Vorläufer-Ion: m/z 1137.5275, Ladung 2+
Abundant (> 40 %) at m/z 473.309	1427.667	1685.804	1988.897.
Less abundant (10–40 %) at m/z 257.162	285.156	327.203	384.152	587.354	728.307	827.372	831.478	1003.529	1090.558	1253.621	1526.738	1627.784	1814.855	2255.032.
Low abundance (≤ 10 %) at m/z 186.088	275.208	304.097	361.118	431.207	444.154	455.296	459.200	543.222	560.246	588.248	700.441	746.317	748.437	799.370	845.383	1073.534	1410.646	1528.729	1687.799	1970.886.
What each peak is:
  186.09 b3+
  257.16 a4+
  275.21 y2+
  285.16 b4+
  327.20 internal PTK
  361.12 internal C(+71.04)EG
  431.21 a5+
  455.30 y4-H2O+
  459.20 b5+
  473.31 y4+
  587.35 y5+
  588.25 b6+
  700.44 y6+
  728.31 b8-H2O+
  746.32 b8+
  827.37 b9-H2O+
  845.38 b9+
  1528.73 y13+
Proposed sequence: AGGVC(+71.04)EGTVC(+57.02)YSGDM(+15.99)LNPTKK (0.90)
Chemical formula: C93H152N26O34S3
Monoisotopic mass: 2273.0126 Da
Error: +12.2 ppm
Explained intensity: 35%
Cleavages seen: 10 of 20
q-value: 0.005
From protein: Pyruvate carboxylase (SMACR_05967, A0A8S8ZUM7)
Species: Sordaria macrospora
Observed mass: 2273.040 Da

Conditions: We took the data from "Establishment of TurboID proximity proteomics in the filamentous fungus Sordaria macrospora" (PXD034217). The specimen is from Sordaria macrospora. Conditions of this sample: material: mycelium; medium: Sordaria Westergaard's medium with 50 nM biotin and 40 mg/L arginine; time: 4 days growth; treatment: biotin boost 10 µM, 30 min; extract: biotin affinity purification (Strep-Tactin). The peptides result from digestion with trypsin. Spectra from Q Exactive HF. Note that fragments of known charge are reported as if singly charged.